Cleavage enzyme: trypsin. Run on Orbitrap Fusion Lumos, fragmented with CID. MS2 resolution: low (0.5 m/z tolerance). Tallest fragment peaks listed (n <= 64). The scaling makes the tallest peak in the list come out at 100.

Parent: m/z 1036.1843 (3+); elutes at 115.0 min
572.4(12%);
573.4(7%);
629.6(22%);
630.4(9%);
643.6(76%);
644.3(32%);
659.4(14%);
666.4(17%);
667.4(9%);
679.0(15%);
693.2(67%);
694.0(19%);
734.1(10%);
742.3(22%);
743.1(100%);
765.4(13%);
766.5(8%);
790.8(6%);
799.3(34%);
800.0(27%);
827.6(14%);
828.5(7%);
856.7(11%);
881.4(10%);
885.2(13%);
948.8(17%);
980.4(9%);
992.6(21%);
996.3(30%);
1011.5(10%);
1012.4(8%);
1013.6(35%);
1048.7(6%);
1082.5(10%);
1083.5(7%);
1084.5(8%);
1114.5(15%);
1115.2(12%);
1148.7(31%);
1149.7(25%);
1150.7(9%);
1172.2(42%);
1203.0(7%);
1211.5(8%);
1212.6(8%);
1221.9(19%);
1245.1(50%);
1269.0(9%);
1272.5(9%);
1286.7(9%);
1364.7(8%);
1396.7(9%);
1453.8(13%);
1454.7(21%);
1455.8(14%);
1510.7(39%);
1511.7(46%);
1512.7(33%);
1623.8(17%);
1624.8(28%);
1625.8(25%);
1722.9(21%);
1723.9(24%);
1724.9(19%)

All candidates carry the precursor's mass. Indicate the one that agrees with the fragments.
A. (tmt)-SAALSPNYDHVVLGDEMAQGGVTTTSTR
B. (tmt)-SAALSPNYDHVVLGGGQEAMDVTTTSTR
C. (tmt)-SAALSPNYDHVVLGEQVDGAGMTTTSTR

The answer is B.

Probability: 99%
Matched peaks: [(572.4, "b4"), (643.6, "b10(2+)"), (659.4, "b5"), (666.4, "y6"), (667.4, "y6+i"), (693.2, "b11(2+)"), (742.3, "b12(2+)"), (765.4, "y7"), (766.5, "y7+i"), (799.3, "b13(2+)"), (827.6, "b14(2+)"), (948.8, "b17(2+)"), (980.4, "y19(2+)"), (1011.5, "y9"), (1012.4, "y9+i"), (1048.7, "b19(2+)"), (1082.5, "y10"), (1083.5, "y10+i"), (1114.5, "b20(2+)"), (1148.7, "b9"), (1149.7, "b9+i"), (1211.5, "y11"), (1396.7, "y13"), (1453.8, "y14"), (1510.7, "y15"), (1511.7, "y15+i"), (1623.8, "y16"), (1722.9, "y17"), (1723.9, "y17+i")]